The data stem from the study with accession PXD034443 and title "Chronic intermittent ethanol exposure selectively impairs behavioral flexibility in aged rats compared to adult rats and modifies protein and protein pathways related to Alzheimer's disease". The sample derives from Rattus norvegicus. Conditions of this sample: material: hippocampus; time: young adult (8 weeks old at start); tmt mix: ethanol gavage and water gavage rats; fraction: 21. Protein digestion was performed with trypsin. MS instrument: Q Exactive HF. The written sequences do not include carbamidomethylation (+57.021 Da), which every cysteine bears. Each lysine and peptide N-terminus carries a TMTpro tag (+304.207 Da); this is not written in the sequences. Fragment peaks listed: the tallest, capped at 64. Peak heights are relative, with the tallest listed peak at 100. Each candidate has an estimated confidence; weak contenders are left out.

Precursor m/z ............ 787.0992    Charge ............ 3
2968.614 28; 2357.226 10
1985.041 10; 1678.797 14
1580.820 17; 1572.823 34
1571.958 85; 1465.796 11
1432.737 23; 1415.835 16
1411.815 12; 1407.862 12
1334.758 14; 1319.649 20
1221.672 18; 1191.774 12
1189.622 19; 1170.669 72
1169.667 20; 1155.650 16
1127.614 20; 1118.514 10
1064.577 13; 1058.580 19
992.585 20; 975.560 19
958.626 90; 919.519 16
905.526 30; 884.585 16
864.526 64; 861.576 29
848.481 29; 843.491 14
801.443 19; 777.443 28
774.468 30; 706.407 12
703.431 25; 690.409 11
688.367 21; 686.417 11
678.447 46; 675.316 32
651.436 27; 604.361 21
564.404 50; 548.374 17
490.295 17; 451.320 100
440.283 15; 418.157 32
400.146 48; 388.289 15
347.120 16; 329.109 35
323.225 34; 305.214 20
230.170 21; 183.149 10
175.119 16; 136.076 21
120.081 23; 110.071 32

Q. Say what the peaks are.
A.
451.320,y1 +K
564.404,y2 +L
905.526,y5 +PED
1170.669,y8 +PPA
490.295,b2 +GQ
686.417,b4 +PV
801.443,b5 +D
1058.580,b8 +LSG
1189.622,b9 +M
305.214,tag ion

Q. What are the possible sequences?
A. GQPVDLSGMPPAPEDLK
How sure: 99%